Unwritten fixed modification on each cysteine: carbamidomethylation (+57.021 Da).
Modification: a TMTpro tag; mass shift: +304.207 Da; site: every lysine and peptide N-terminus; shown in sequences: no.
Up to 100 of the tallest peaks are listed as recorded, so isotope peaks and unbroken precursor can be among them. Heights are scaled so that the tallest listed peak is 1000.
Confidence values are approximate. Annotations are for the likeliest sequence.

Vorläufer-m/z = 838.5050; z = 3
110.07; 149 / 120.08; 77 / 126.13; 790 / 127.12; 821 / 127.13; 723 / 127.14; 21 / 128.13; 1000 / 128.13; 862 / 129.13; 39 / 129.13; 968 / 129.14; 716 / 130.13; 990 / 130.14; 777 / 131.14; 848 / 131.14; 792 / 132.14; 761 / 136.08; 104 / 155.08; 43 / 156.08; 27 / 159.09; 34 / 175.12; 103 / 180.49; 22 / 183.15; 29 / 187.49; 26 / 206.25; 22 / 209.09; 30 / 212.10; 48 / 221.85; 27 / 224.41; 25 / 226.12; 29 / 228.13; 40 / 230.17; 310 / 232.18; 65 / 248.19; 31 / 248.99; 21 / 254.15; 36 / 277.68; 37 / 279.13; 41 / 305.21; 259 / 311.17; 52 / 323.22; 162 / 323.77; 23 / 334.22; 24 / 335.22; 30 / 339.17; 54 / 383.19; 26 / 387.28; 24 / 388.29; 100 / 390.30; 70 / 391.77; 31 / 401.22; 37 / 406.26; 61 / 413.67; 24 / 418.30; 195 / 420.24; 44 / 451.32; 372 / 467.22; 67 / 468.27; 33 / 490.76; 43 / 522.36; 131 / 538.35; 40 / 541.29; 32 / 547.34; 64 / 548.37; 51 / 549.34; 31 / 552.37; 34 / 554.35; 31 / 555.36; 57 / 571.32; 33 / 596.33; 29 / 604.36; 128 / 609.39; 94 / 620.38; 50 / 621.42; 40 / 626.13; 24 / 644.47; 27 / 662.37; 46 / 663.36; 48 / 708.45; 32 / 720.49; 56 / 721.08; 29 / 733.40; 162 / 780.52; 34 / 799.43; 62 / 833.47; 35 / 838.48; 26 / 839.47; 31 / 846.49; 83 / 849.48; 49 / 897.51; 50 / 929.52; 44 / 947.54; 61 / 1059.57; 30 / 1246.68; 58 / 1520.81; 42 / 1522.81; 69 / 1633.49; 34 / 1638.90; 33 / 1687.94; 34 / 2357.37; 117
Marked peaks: 451.32: y1+, 522.36: y2+, 621.42: y3+, 720.49: y4+, 418.30: b1+, 547.34: b2+, 604.36: b3+, 733.40: b4+, 846.49: b5+, 947.54: b6+, 1246.68: b9+, 897.51: b11++, 929.52: b6-H2O+, 390.30: a1+, 663.36: internal DKD, 305.21: tag ion, 126.13: reporter, 127.12: reporter, 127.13: reporter, 127.14: reporter, 128.13: reporter, 128.13: reporter, 129.13: reporter, 129.13: reporter, 129.14: reporter, 130.13: reporter, 130.14: reporter, 131.14: reporter, 131.14: reporter, 132.14: reporter
Proposed peptide: LEGELTLADKDVVAK (near certain)
Mods: only the fixed ones
Formula: C94[13C]21H196N20[15N]6O34
Calculated mass: 2512.4934 Da
Explained intensity: 78%
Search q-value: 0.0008
Protein's organism: Mus musculus
Neutral mass: 2512.493 Da
Order taken from the database: L7-D9, K10-D11

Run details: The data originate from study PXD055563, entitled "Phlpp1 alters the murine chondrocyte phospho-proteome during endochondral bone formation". Sampled organism(s): Mus musculus. Conditions of this sample: material: chondrocytes; extract: total protein (unenriched); fraction: 03. Protein digestion was performed with trypsin. Acquisition instrument: Orbitrap Fusion Lumos.